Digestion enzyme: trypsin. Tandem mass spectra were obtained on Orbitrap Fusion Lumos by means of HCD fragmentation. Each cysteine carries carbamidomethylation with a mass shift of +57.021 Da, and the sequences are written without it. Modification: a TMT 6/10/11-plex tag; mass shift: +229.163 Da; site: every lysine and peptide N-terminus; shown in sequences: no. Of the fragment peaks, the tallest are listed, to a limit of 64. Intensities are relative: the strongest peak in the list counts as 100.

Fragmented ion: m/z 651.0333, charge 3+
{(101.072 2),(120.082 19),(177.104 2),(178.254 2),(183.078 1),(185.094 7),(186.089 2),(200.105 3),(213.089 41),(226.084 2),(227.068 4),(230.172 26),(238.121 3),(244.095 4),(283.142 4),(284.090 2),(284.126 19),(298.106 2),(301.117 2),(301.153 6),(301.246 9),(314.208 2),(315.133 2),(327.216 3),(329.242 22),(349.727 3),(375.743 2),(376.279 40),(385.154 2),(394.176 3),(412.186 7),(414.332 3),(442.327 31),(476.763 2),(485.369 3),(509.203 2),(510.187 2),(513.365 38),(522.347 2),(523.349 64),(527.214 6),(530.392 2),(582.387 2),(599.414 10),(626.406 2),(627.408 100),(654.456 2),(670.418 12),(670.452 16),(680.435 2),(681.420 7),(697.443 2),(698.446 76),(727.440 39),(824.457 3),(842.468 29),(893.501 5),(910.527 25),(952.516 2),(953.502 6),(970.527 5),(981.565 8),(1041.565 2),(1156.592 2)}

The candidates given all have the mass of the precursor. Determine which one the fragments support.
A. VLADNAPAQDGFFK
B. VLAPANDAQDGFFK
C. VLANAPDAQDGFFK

VLANAPDAQDGFFK, option C. The matched b and y ions number 12 for A, 13 for B and 15 for C.

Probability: 99%
Annotated peaks: 101.072 = imm(Q) | 120.082 = imm(F) | 185.094 = internal PD-CO | 186.089 = internal AN | 200.105 = internal AQ | 213.089 = internal PD | 230.172 = whole tag | 244.095 = internal QD | 283.142 = internal NAP | 284.126 = internal APD | 301.117 = internal QDG | 301.246 = a1 | 315.133 = internal DAQ | 329.242 = b1 | 376.279 = y1 | 412.186 = internal PDAQ | 414.332 = a2 | 442.327 = b2 | 476.763 = y6-H2O²⁺ | 485.369 = a3 | 513.365 = b3 | 523.349 = y2 | 527.214 = internal PDAQD | 599.414 = a4 | 627.408 = b4 | 670.418 = y3 | 670.452 = a5 | 680.435 = b5-H2O | 681.420 = b5-NH3 | 698.446 = b5 | 727.440 = y4 | 824.457 = y5-H2O | 842.468 = y5 | 893.501 = b7-NH3 | 910.527 = b7 | 952.516 = y6-H2O | 953.502 = y6-NH3 | 970.527 = y6 | 981.565 = b8 | 1041.565 = y7 | 1156.592 = y8